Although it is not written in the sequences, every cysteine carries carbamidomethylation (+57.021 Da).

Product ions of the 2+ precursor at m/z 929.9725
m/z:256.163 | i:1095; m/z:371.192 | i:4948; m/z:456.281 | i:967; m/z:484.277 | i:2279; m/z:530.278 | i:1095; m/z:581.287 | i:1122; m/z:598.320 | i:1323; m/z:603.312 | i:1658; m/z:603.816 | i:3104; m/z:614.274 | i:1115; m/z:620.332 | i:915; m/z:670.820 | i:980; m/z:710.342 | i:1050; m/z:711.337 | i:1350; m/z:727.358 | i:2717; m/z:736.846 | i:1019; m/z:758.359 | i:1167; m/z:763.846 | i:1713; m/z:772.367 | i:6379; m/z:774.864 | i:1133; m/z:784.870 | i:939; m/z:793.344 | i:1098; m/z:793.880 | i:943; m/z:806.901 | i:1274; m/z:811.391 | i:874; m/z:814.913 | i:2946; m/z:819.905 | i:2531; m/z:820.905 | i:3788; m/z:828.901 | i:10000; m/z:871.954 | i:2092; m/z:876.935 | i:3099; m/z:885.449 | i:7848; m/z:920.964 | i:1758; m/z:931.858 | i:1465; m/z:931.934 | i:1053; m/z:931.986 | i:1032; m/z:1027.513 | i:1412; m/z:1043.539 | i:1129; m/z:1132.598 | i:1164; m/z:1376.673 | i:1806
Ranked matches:
1) IAADLNEDGKVNSTDLLA (confidence 99%)
Formula: C78H131N21O31
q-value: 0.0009
Species: Acetivibrio thermocellus
Order taken from the database: I1-A3, D8-K10, V11-D15
What each peak is:
- b16(2+), 828.901
- b17(2+), 885.449
- b15(2+), 772.367
- b4, 371.192
- b17-NH3(2+), 876.935
- b7, 727.358
- b16-H2O(2+), 819.905
- b5, 484.277
- prec-H2O(2+), 920.964
- b15-NH3(2+), 763.846
- b10, 1027.513
- b6, 598.320
- y11, 1132.598
- b6-NH3, 581.287
- b3, 256.163
- b7-NH3, 710.342
- a5, 456.281
- y15-NH3(2+), 793.880

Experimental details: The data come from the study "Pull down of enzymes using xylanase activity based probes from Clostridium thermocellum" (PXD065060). The specimen is from Acetivibrio thermocellus DSM 2360. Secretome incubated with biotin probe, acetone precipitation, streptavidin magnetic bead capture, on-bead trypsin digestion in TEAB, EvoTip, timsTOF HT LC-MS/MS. Sample conditions: strain: DSM 2360; material: secretome; medium: MTC medium with cellobiose. Cleavage enzyme: trypsin. What were the spectra measured on? timsTOF HT.